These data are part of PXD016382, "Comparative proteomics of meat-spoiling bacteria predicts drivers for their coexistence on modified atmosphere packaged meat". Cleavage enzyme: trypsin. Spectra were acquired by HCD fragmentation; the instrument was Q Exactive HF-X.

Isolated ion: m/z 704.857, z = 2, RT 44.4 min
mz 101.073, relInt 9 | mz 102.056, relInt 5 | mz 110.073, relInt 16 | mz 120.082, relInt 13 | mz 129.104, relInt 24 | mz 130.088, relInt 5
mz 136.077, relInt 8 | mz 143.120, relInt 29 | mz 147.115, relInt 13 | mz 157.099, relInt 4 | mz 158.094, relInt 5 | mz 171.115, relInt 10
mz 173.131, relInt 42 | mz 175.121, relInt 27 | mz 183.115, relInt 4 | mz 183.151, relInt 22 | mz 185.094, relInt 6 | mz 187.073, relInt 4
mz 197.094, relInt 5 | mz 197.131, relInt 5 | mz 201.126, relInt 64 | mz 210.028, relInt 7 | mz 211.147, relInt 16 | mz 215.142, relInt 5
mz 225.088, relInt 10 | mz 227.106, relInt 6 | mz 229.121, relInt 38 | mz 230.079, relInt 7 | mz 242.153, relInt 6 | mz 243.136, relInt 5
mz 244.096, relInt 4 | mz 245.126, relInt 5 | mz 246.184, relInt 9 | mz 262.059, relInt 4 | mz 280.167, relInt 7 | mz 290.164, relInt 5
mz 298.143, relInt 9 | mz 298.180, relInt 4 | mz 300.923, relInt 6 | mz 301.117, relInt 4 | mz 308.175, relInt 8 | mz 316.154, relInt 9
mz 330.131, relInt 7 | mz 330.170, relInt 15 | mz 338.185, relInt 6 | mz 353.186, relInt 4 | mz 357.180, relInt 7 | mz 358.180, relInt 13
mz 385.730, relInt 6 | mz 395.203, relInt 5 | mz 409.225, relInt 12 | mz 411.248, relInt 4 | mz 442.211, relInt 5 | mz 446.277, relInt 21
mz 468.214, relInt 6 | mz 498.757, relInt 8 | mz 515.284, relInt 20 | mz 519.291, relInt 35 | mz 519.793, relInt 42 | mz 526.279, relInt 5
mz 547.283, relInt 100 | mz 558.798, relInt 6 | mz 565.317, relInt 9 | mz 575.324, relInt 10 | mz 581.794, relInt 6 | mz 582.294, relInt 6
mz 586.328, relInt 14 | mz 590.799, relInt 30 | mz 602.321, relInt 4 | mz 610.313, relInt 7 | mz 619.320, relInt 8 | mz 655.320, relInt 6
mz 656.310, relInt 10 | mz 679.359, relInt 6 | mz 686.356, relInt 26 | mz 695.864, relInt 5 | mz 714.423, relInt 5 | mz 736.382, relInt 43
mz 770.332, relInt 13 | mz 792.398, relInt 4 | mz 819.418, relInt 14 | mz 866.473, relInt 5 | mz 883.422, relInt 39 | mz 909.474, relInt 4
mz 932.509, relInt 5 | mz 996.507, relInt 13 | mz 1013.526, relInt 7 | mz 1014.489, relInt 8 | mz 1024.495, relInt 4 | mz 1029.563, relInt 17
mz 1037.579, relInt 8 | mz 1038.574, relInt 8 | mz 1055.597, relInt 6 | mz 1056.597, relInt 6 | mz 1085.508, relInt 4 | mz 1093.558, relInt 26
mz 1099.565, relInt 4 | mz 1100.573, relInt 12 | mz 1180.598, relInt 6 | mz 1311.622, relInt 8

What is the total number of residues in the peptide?
13 amino acid residues.

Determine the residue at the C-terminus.
The residue is arginine (R).

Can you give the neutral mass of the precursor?
1407.699 Da; that is (m/z − 1.00728) times 2.

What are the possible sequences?
DLSPLM(ox)GNGVAYR
Match confidence: 99%
Other candidates: none

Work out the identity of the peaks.
y10^2 (547.283); a2 (201.126); y7 (736.382); y8 (883.422); b2 (229.121); y11^2 (590.799); y1 (175.121); y10 (1093.558); y10-CH4SO^2 (515.284); y10-CH4SO (1029.563); y8-CH4SO (819.418); y9 (996.507); y3 (409.225); b3 (316.154); y5 (565.317); b3-H2O (298.143); immonium Y (136.077); y9^2 (498.757); int(LSP-H2O) (280.167); y11 (1180.598); b6-H2O (655.320); y11-CH4SO^2 (558.798); y2 (338.185); y6 (679.359); y11-H2O^2 isotope (582.294); y11-H2O^2 (581.794); y9-CH4SO (932.509); y1-NH3 (158.094); y8^2 (442.211); int(LSP) (298.180)

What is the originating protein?
Adenine phosphoribosyltransferase (apt, A0ABM9V232, Leuconostoc gasicomitatum), residues 24 to 36.

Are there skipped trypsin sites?
Missed sites: 0.

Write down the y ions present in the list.
y1, y2, y3, y5, y6, y7, y8, y9, y10 and y11.